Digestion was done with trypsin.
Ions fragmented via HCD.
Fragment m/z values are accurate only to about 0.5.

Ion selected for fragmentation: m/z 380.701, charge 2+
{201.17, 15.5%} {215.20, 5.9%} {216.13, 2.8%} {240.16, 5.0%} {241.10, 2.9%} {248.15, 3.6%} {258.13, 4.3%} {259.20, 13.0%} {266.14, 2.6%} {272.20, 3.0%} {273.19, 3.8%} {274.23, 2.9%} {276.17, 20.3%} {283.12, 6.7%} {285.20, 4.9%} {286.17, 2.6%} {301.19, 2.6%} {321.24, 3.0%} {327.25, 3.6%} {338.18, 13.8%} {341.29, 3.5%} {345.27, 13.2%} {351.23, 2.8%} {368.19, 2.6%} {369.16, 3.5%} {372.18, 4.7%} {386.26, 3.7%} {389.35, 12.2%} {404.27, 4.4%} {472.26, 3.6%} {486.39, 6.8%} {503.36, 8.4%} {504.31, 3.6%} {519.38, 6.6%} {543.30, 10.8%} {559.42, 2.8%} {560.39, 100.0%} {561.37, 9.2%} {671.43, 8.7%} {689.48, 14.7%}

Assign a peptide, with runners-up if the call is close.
{"AEGNLTR": "almost certain, 99%"}

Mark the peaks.
b2 (201.17); b3-H2O (240.16); b3 (258.13); y2-NH3 (259.20); y2 (276.17); y6²⁺ (345.27); b4 (372.18); y3 (389.35); y4-NH3 (486.39); y4 (503.36); y4 M+1 (504.31); y5-NH3 (543.30); y5 (560.39); y5 M+1 (561.37); y6-H2O (671.43); y6 (689.48)

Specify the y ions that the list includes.
y2, y3, y4, y5 and y6.

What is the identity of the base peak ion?
mz=560.39; ion=y5; description=the last 5 residues (GNLTR), charge 1+

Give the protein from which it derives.
Retinoblastoma-associated protein (RB1, P06400), residues 538 to 544 (other genes whose proteins hold it: 1).